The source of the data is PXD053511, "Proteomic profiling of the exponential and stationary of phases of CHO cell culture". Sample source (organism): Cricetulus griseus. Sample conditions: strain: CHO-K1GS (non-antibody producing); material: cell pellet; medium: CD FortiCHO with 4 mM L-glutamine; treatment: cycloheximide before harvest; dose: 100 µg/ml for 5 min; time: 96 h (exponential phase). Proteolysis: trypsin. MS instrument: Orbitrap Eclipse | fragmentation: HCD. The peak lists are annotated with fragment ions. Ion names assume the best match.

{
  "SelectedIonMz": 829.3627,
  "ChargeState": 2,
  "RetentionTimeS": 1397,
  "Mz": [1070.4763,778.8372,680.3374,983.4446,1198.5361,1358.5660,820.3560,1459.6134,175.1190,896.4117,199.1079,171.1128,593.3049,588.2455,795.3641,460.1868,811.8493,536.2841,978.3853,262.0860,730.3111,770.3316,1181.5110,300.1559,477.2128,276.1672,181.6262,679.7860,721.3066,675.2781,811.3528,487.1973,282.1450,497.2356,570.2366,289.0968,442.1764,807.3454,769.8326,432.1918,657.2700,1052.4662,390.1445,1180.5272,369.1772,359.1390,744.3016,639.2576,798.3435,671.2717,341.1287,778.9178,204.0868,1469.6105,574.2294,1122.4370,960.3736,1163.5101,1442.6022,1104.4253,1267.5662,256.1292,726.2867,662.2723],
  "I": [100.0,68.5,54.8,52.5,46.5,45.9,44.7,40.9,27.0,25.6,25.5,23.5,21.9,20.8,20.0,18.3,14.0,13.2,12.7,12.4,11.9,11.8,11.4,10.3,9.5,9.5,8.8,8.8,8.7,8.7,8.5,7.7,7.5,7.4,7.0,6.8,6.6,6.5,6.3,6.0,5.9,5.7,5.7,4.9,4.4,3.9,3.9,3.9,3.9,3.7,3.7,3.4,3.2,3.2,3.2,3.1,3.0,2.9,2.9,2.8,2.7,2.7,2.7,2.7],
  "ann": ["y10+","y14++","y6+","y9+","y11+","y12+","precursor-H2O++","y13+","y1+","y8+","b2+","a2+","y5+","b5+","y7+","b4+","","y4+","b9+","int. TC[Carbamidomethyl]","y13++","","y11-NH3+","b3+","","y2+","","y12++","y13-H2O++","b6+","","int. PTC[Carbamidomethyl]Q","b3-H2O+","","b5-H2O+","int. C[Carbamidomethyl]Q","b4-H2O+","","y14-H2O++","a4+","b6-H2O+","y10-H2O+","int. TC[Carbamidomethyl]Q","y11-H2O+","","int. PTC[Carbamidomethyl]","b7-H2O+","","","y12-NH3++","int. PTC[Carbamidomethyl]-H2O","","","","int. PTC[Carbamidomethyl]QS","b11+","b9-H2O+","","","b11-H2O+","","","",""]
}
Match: TPTC[Carbamidomethyl]QSSTDSGPYTR
How sure: 99%
Modifications: carbamidomethylation on C4
Chemical formula: C66H104N20O28S
Monoisotopic mass: 1656.7050 Da
Error: +3.5 ppm
Bond coverage: 13 of 14
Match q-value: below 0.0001
Residues the ladder does not order: P12-Y13